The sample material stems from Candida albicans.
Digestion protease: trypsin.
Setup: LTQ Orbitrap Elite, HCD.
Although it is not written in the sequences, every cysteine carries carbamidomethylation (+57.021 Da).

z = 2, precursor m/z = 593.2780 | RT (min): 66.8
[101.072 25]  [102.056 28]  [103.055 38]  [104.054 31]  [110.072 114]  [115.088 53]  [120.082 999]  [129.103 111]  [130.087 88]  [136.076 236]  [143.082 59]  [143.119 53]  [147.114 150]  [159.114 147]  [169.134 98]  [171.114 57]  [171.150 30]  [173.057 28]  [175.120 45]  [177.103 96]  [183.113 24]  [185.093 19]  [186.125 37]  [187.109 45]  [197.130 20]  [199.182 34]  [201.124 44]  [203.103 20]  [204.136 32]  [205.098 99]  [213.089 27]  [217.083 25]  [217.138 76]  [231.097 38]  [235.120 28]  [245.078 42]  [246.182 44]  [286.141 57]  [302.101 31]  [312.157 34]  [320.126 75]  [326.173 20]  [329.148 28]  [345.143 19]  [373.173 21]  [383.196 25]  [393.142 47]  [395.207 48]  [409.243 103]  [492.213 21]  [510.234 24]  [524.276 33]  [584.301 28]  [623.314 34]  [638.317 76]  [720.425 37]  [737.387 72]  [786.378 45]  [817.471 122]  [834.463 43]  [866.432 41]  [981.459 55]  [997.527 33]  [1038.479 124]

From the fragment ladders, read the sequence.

A precursor at m/z 593.2780 with charge 2+ means a neutral mass of 1184.541 Da.

y series (read from the C-terminus; start 19.018, water plus a proton):
y1 147.114: +128.096 = K
y2 246.182: +99.068 = V
y3 409.243: +163.061 = Y
y4 524.276: +115.033 = D
y5 638.317: +114.041 = N
y6 737.387: +99.070 = V
y7 866.432: +129.045 = E
y8 981.459: +115.027 = D
y9 1038.479: +57.020 = G
From the final y ion to the whole peptide (MH+): 147.07 = F

b ladder, starting at 1.007 for a proton, read from the N-terminus:
b2 205.098: +204.091 = tentatively F + G, order unknown
b3 320.126: +115.028 = D

Peptide: FGDEVNDYVK | calculated mass: 1184.535 Da.

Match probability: 0.99
Assigned peaks: 102.056 is Imm-E; 120.082 is Imm-F; 129.103 is y1-H2O; 130.087 is y1-NH3; 136.076 is Imm-Y; 147.114 is y1; 173.057 is int GD; 177.103 is a2; 205.098 is b2; 217.083 is int DE-CO; 245.078 is int DE; 246.182 is y2; 302.101 is int GDE; 320.126 is b3; 329.148 is int VND; 393.142 is int NDY; 409.243 is y3; 492.213 is int VNDY; 524.276 is y4; 638.317 is y5; 737.387 is y6; 866.432 is y7; 981.459 is y8; 1038.479 is y9